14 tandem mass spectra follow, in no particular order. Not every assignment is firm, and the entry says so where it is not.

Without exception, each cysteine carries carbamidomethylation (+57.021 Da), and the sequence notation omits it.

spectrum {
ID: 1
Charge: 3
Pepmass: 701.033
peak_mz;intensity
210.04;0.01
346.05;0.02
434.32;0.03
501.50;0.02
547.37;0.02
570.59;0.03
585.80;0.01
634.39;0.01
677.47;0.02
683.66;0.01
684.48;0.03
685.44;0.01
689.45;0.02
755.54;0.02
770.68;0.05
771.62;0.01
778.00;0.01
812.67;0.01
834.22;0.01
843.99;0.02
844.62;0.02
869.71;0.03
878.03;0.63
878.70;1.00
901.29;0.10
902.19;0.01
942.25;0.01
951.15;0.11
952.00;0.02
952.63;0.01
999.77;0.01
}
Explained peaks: 434.32 = y4; 547.37 = y5; 684.48 = y6; 869.71 = y15^2; 951.15 = y16^2; 685.44 = y6+i
Proposed sequence: AKYNQEQIQELAHISATR via the M+1 peak
Match probability: 90%
Source protein: Uncharacterized protein (CHLRE_02g087600v5, A0A2K3E133) | Order taken from the database: A1-K2, N4-A12, S15-R18

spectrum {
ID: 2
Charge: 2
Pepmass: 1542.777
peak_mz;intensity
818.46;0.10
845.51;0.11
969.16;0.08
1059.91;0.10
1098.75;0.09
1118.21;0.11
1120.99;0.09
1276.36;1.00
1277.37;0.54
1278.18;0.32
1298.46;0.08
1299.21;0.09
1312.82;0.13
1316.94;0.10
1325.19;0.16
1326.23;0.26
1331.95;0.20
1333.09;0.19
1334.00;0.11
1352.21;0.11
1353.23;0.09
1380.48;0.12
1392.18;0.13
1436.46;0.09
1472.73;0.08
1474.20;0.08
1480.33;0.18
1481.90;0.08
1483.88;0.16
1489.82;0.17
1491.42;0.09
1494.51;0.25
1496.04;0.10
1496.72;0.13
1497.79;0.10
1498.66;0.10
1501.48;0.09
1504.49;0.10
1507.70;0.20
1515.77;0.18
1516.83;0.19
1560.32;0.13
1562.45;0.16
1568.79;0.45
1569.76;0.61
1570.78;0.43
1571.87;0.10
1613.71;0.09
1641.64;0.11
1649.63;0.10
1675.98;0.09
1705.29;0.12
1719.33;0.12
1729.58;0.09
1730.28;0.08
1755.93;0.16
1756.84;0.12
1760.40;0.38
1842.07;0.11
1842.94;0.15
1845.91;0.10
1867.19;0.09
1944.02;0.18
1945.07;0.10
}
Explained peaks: 1098.75 = y10; 1472.73 = y14; 1569.76 = y15; 1755.93 = y16; 1842.94 = y17; 1944.02 = y18; 1380.48 = y26^2; 845.51 = b7; 1515.77 = b14; 1312.82 = b13-NH3; 1516.83 = b14+i; 1570.78 = y15+i; 1756.84 = y16+i; 1945.07 = y18+i
Proposed sequence: LVLYVQEPGAATSWPDSTAGGTGFVQ(deam)IYR
Match probability: 40%

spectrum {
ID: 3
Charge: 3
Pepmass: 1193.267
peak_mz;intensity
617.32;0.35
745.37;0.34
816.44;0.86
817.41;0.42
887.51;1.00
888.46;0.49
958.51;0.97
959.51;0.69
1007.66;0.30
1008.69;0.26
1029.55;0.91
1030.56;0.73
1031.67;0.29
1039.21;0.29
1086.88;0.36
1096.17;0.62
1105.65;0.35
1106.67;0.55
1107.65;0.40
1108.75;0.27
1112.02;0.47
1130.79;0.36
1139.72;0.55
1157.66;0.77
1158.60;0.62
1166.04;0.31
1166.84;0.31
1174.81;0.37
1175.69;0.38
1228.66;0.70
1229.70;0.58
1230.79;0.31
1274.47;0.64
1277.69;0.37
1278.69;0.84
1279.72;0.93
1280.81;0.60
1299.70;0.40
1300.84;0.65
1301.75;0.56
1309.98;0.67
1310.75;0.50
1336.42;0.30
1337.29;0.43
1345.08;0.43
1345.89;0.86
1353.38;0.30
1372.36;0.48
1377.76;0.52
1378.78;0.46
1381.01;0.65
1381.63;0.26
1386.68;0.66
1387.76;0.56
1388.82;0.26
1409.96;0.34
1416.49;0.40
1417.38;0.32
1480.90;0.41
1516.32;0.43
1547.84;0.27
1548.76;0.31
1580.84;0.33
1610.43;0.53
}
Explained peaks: 617.32 = y5; 745.37 = y6; 816.44 = y7; 887.51 = y8; 958.51 = y9; 1029.55 = y10; 1157.66 = y11; 1228.66 = y12; 1299.70 = y13; 1386.68 = y14; 1112.02 = y21^2; 1353.38 = y25^2; 1610.43 = y30^2; 1039.21 = b20^2; 1096.17 = b21^2; 1139.72 = b22^2; 1345.89 = b27^2; 1381.63 = b28^2; 1480.90 = b30^2; 1516.32 = b31^2; 1580.84 = b32^2; 817.41 = y7+i; 888.46 = y8+i; 959.51 = y9+i; 1030.56 = y10+i; 1158.60 = y11+i; 1229.70 = y12+i; 1387.76 = y14+i
Proposed sequence: AASGAGSQQLQQQVTHLQN(deam)ELSAAQAAAAQAEELR via the M+1 peak
Match probability: 35%
Close rivals: AASGAGSQQLQQQVTHLQNELSAAQAAAAQAEELR via the M+2 peak (prob. 30%); AASGAGSQQLQQQVTHLQ(deam)NELSAAQAAAAQAEELR via the M+1 peak (prob. 10%)
The 1 Da shift has two readings: isotope or deamidation.

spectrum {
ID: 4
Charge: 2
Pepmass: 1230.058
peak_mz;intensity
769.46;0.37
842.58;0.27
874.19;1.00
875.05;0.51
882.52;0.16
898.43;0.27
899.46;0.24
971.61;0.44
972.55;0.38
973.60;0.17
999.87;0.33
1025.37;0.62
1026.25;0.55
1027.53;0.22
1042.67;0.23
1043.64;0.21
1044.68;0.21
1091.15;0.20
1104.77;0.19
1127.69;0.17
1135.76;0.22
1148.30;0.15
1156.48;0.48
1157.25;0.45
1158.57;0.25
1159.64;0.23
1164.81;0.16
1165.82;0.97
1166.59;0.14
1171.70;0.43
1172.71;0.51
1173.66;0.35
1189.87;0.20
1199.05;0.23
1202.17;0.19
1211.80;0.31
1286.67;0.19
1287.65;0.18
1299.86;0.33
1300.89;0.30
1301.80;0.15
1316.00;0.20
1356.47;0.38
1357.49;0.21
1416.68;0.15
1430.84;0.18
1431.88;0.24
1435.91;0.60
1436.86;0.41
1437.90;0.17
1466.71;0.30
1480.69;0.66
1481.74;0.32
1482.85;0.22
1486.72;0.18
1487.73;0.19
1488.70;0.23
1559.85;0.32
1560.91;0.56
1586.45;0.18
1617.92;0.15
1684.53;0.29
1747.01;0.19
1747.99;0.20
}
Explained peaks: 898.43 = y8; 1027.53 = y9; 1158.57 = y10; 1286.67 = y11; 1486.72 = y13; 1172.71 = y21^2; 842.58 = b8; 971.61 = b9; 1042.67 = b10; 1171.70 = b11; 1299.86 = b12; 1430.84 = b13; 1559.85 = b14; 1159.64 = y10+i; 1287.65 = y11+i; 1300.89 = b12+i; 1487.73 = y13+i
Proposed sequence: IRTAETGLEAEKMEGGMEDMMK via the M+2 peak
Match probability: 99%
Order taken from the database: R2-L8, G15-K22

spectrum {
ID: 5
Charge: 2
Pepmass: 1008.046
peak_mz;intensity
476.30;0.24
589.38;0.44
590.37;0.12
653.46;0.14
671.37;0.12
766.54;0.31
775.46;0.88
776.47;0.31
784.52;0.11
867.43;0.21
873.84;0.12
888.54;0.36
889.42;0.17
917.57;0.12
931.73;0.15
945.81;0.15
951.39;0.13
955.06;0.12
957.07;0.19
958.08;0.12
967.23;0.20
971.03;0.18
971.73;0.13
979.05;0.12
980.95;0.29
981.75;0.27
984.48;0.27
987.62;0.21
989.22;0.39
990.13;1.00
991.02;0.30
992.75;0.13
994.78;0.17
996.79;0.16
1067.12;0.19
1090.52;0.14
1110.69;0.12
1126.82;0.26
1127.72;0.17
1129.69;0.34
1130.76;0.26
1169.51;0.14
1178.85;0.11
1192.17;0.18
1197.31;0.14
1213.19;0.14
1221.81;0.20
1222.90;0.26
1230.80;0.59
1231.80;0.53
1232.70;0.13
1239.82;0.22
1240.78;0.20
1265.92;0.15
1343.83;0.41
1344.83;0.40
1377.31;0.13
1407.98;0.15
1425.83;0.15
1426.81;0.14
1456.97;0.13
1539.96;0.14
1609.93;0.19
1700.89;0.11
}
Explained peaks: 476.30 = y4; 589.38 = y5; 775.46 = y6; 888.54 = y7; 1129.69 = y9; 1230.80 = y10; 1343.83 = y11; 1456.97 = y12; 979.05 = y17^2; 671.37 = b7; 784.52 = b8; 1126.82 = b11; 1239.82 = b12; 1425.83 = b13; 1609.93 = b15; 653.46 = b7-H2O; 766.54 = b8-H2O; 867.43 = b9-H2O; 1221.81 = b12-H2O; 590.37 = y5+i; 776.47 = y6+i; 889.42 = y7+i; 1127.72 = b11+i; 1130.76 = y9+i; 1231.80 = y10+i; 1240.78 = b12+i; 1344.83 = y11+i; 1426.81 = b13+i
Proposed sequence: GTGVQDLLTQLLWLAEEK via the M+1 peak
Match probability: 99%
Source protein: Translation initiation factor IF-2, chloroplastic (CHLRE_07g341850v5, A0A2K3DKN2) | Order taken from the database: T2-D6, Q10-L11, E16-K18

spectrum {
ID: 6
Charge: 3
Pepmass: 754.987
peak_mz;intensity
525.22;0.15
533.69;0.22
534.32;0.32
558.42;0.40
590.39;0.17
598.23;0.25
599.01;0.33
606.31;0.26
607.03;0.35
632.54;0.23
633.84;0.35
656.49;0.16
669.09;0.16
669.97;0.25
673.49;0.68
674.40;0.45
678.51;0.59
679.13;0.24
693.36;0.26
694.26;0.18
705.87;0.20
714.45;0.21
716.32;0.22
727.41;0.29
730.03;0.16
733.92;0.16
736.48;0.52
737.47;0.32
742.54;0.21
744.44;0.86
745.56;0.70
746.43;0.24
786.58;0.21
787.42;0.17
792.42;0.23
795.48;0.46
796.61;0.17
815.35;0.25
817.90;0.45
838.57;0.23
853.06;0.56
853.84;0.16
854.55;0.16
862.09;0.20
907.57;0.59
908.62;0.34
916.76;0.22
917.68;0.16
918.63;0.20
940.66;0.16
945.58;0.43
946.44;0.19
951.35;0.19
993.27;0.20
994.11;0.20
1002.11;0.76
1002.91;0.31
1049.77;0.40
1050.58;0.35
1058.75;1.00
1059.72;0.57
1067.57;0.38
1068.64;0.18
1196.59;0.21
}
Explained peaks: 558.42 = y5; 673.49 = y6; 744.44 = y7; 907.57 = y8; 1067.57 = y9; 534.32 = y9^2; 1196.59 = y10; 599.01 = y10^2; 656.49 = y11^2; 730.03 = y12^2; 951.35 = b7; 598.23 = b9^2; 678.51 = b10^2; 795.48 = b12^2; 853.06 = b13^2; 945.58 = b15^2; 1002.11 = b16^2; 1058.75 = b17^2; 727.41 = y7-NH3; 908.62 = y8+i; 1068.64 = y9+i
Proposed sequence: CREEDNFDECYADGQILK via the M+1 peak
Match probability: 99%
Source protein: Uncharacterized protein (CHLRE_12g529050v5, A0A2K3D4N7) | Order taken from the database: C1-N6, G14-Q15

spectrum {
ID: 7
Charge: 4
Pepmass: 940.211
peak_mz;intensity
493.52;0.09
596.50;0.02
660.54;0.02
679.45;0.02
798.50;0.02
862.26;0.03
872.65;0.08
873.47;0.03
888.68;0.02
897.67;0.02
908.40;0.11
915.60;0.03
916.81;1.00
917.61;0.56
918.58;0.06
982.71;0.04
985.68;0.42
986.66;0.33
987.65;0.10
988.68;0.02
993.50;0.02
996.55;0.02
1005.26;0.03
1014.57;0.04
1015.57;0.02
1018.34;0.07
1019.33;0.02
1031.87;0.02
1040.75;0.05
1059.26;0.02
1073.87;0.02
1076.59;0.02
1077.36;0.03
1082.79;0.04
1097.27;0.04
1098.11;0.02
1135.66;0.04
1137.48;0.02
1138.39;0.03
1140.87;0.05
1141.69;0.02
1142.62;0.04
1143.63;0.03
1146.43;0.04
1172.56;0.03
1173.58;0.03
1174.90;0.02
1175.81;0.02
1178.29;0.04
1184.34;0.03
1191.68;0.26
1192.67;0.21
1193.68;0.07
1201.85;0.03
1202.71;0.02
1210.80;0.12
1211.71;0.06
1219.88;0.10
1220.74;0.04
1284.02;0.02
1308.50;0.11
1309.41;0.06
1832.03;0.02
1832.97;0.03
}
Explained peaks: 679.45 = y7; 993.50 = y10; 1191.68 = y12; 596.50 = y12^2; 982.71 = y21^2; 1018.34 = y22^2; 1308.50 = y27^2; 798.50 = b8; 1014.57 = b10; 1142.62 = b11; 897.67 = b17^2; 1040.75 = b21^2; 1184.34 = b24^2; 1219.88 = b25^2; 1832.97 = b18-H2O; 1015.57 = b10+i; 1143.63 = b11+i; 1192.67 = y12+i
Proposed sequence: KPQDNGSASEKPVQQQAGSAAAESAKPTGAWGSGPSFK via the M+1 peak
Match probability: 55%
Close rivals: KPQDN(deam)GSASEKPVQQQAGSAAAESAKPTGAWGSGPSFK (prob. 20%); KPQDNGSASEKPVQQQ(deam)AGSAAAESAKPTGAWGSGPSFK (prob. 10%); KPQDNGSASEKPVQQ(deam)QAGSAAAESAKPTGAWGSGPSFK (prob. 5%)
The 1 Da shift has two readings: isotope or deamidation.
Source protein: MI domain-containing protein (CHLRE_17g696250v5, A0A2K3CNL9)

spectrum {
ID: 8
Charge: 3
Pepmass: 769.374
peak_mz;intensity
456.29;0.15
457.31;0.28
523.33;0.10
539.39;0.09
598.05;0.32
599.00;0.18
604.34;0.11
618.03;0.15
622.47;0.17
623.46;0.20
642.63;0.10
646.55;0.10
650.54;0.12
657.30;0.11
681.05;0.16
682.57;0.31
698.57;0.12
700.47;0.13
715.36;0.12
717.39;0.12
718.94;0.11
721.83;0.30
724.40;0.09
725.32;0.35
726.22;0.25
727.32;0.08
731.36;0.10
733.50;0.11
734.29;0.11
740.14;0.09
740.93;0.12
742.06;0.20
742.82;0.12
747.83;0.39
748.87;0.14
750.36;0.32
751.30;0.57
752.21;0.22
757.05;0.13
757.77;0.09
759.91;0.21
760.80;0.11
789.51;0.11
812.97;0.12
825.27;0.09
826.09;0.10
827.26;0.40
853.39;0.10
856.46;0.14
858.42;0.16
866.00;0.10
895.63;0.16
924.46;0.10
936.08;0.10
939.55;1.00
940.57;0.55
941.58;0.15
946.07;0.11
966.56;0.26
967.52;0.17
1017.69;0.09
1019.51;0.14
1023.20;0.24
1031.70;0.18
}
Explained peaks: 539.39 = y5; 856.46 = y8; 1019.51 = y9; 966.56 = y17^2; 682.57 = y18^3; 1031.70 = b18^2; 725.32 = y7 or b12^2
Proposed sequence: FLLNM(ox)QHSEGIYMSVTGHPK via the M+1 peak
Match probability: 60%

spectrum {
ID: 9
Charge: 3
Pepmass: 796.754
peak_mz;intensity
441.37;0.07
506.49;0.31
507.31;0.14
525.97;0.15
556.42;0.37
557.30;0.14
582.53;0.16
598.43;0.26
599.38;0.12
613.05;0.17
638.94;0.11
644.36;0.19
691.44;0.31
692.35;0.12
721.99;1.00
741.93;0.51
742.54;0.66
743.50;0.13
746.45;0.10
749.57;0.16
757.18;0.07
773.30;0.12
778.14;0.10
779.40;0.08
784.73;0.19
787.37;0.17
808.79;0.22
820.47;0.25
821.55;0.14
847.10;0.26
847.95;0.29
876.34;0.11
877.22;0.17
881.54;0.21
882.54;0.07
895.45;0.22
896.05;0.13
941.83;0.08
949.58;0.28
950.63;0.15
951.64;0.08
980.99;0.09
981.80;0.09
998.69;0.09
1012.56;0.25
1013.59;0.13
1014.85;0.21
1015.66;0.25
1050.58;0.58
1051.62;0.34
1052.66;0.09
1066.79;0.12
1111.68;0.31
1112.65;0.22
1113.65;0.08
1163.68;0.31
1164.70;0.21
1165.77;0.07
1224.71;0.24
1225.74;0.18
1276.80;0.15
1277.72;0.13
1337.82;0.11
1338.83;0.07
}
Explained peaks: 506.49 = y4; 691.44 = y6; 820.47 = y7; 949.58 = y8; 1050.58 = y9; 525.97 = y9^2; 1163.68 = y10; 582.53 = y10^2; 1276.80 = y11; 638.94 = y11^2; 847.10 = y15^2; 895.45 = y16^2; 1066.79 = y19^2; 598.43 = b5; 881.54 = b8; 441.37 = b8^2; 1012.56 = b9; 1111.68 = b10; 556.42 = b10^2; 1224.71 = b11; 613.05 = b11^2; 1337.82 = b12; 784.73 = b14^2; 941.83 = b17^2; 507.31 = y4+i; 599.38 = b5+i; 692.35 = y6+i; 821.55 = y7+i; 882.54 = b8+i; 950.63 = y8+i; 1013.59 = b9+i; 1051.62 = y9+i; 1112.65 = b10+i; 1164.70 = y10+i; 1225.74 = b11+i; 1277.72 = y11+i; 1338.83 = b12+i
Proposed sequence: VRDVQPGEMVIITEEGKLMSR via the M+1 peak
Match probability: 99%
Source protein: amidophosphoribosyltransferase (CHLRE_05g234638v5, A0A2K3DSL4) | Order taken from the database: V1-R2, D3-Q5, G7-E8, G16-K17, L18-R21

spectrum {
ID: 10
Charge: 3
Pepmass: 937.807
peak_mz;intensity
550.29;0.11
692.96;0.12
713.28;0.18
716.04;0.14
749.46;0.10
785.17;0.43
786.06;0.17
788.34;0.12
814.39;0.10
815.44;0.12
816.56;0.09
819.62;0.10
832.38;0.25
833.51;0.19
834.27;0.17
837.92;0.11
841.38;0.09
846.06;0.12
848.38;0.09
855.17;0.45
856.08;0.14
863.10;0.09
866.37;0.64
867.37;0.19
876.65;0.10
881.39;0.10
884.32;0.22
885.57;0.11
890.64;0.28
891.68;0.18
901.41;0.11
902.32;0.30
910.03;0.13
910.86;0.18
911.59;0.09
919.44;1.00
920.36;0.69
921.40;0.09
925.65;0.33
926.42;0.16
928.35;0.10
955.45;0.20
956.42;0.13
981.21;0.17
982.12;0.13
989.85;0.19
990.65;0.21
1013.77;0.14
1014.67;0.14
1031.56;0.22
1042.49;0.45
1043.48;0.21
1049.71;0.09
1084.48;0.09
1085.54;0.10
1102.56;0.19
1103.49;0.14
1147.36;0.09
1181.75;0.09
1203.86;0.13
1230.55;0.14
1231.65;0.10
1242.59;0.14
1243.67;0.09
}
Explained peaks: 550.29 = y6; 713.28 = y7; 841.38 = y8; 955.45 = y9; 1042.49 = y10; 1242.59 = y12; 855.17 = y17^2; 890.64 = y18^2; 925.65 = y19^2; 1147.36 = y24^2; 832.38 = b8; 1031.56 = b11; 1102.56 = b12; 692.96 = b15^2; 785.17 = b17^2; 1049.71 = b22^2; 1181.75 = b24^2; 814.39 = b8-H2O; 815.44 = b8-NH3; 1085.54 = b12-NH3; 919.44 = b20-H2O^2; 749.46 = y15^2 or b16^2; 956.42 = y9+i; 1043.48 = y10+i; 1103.49 = b12+i; 1243.67 = y12+i
Proposed sequence: TALTMTNVGAAAPNAIASLSNQYTSGGTK via the M+1 peak
Match probability: 90%
Order taken from the database: T1-M5, T6-V8, G9-A10, P13-A15, I16-A17, S18-L19, S25-K29

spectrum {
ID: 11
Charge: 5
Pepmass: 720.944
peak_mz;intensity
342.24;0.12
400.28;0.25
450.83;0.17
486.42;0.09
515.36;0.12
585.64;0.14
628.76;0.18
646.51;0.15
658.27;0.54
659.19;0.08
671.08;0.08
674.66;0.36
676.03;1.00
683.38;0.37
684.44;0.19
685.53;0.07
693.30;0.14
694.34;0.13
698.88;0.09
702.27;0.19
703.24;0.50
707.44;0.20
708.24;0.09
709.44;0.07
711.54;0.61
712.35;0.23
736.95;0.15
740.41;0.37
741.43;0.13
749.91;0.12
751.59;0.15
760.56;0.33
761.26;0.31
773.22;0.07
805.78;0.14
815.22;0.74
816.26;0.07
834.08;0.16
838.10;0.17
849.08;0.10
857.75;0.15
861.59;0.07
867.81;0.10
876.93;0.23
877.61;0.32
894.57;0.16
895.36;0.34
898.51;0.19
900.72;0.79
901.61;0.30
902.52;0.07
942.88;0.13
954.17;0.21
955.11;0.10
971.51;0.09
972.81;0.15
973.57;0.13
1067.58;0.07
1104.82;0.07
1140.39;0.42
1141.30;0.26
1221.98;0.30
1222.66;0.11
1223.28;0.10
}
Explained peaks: 400.28 = y3; 515.36 = y4; 683.38 = y6; 342.24 = y6^2; 740.41 = y7; 971.51 = y9; 486.42 = y9^2; 760.56 = y14^2; 658.27 = y18^3; 674.66 = b12^2; 671.08 = b18^3; 1221.98 = b23^2; 1067.58 = b30^3; 815.22 = b15^2 or b23^3; 900.72 = y8 or b25^3; 684.44 = y6+i; 741.43 = y7+i
Proposed sequence: LLHLGVEHGYLDPSPHN(deam)EAGAAYWACGPADPQR via the M+1 peak
Match probability: 55%
Close rivals: LLHLGVEHGYLDPSPHNEAGAAYWACGPADPQR via the M+2 peak (prob. 35%)
The 1 Da shift has two readings: isotope or deamidation.
Source protein: Clathrin adaptor alpha/beta/gamma-adaptin appendage Ig-like subdomain domain-containing protein (CHLRE_12g488850v5, A0A2K3D282)

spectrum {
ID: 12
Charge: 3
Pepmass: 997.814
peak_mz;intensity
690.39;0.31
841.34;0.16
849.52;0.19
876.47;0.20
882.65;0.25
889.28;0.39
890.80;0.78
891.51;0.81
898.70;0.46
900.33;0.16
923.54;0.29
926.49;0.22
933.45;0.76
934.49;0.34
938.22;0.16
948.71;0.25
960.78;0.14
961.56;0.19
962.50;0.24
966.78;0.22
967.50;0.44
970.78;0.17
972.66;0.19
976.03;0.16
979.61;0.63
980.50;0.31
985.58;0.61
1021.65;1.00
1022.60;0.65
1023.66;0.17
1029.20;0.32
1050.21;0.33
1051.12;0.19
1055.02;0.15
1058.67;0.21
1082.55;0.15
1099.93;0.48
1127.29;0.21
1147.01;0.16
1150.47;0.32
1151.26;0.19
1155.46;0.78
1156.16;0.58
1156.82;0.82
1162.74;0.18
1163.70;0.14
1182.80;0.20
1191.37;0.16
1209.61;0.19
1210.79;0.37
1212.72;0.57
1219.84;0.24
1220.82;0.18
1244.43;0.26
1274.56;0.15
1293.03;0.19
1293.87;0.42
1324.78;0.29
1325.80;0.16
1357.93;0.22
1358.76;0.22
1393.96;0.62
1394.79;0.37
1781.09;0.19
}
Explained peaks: 690.39 = y7; 876.47 = y8; 933.45 = y9; 1209.61 = y11; 1324.78 = y12; 1050.21 = y18^2; 1155.46 = y20^2; 1293.03 = y22^2; 1058.67 = b9; 890.80 = b14^2; 1150.47 = b18^2; 934.49 = y9+i; 1325.80 = y12+i
Proposed sequence: FQEFKPLPAWEYKDYLGWGEQGDGK via the M+3 peak
Match probability: 70%
Close rivals: FQ(deam)EFKPLPAWEYKDYLGWGEQGDGK via the M+2 peak (prob. 20%)
The 1 Da shift has two readings: isotope or deamidation.
Source protein: Uncharacterized protein (CHLRE_08g365692v5, A0A2K3DGU2)

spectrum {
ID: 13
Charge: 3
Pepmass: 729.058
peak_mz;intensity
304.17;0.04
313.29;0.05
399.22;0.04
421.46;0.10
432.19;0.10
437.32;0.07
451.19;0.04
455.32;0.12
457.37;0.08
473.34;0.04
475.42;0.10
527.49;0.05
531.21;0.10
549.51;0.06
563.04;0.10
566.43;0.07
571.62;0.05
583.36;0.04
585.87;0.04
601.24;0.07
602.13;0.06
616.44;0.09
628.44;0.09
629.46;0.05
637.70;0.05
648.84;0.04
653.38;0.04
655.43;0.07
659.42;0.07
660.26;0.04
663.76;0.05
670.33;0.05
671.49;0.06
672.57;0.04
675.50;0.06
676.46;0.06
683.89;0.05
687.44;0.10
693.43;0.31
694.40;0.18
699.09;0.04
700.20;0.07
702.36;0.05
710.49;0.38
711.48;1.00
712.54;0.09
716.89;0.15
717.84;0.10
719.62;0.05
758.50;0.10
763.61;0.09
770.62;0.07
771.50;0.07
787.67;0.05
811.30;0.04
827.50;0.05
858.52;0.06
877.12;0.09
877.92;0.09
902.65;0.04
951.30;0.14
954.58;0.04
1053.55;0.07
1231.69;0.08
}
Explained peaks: 304.17 = y2; 432.19 = y3; 531.21 = y4; 659.42 = y5; 858.52 = y7; 566.43 = y10^2; 954.58 = b10; 1053.55 = b11; 527.49 = b11^2; 563.04 = b12^2; 628.44 = b13^2; 763.61 = b16^2; 827.50 = b17^2; 877.12 = b18^2
Proposed sequence: QDILATAGLAVAMAQAQVQER via the M+1 peak
Match probability: 80%

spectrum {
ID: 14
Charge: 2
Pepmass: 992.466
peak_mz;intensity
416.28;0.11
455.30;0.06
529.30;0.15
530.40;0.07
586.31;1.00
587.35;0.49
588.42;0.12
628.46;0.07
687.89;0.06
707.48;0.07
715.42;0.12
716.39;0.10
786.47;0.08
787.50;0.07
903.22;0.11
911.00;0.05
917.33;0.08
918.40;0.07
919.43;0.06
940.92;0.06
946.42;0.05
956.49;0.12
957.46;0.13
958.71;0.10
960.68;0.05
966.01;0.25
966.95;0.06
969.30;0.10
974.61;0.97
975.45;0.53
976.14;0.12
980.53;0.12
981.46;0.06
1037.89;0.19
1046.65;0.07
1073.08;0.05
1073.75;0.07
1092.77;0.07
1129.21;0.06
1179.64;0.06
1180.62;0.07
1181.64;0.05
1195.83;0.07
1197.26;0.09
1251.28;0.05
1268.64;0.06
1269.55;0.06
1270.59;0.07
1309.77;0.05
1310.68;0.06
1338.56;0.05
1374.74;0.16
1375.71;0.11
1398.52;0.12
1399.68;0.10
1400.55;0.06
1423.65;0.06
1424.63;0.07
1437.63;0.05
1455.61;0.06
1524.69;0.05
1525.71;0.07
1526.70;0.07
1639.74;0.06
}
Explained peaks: 416.28 = y4; 529.30 = y5; 628.46 = y6; 715.42 = y7; 786.47 = y8; 1179.64 = y11; 1423.65 = y13; 1524.69 = y14; 1046.65 = y10-H2O; 530.40 = y5+i
Proposed sequence: VMDITDEDM(ox)MASVIAGIR via the M+1 peak
Match probability: 75%
Close rivals: VMDITDEDMM(ox)ASVIAGIR via the M+1 peak (prob. 10%)
The doubt is over which residue is modified.
Source protein: 60S acidic ribosomal protein P0 (CHLRE_12g520500v5, A8J5Z0)

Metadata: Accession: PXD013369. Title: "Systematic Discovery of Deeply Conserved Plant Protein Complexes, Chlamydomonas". The sample material stems from Chlamydomonas reinhardtii. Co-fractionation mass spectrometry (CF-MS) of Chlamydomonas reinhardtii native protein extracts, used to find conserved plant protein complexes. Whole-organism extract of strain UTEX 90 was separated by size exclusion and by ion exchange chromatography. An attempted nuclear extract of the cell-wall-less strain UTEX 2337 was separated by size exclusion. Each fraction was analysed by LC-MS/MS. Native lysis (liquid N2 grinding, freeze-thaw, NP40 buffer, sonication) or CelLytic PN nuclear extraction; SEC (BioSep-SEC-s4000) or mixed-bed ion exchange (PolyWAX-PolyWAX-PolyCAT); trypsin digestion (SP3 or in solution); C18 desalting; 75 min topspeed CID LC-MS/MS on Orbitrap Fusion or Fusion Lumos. Protein digestion was performed with trypsin. Expect fragment mass errors of up to 0.5 m/z.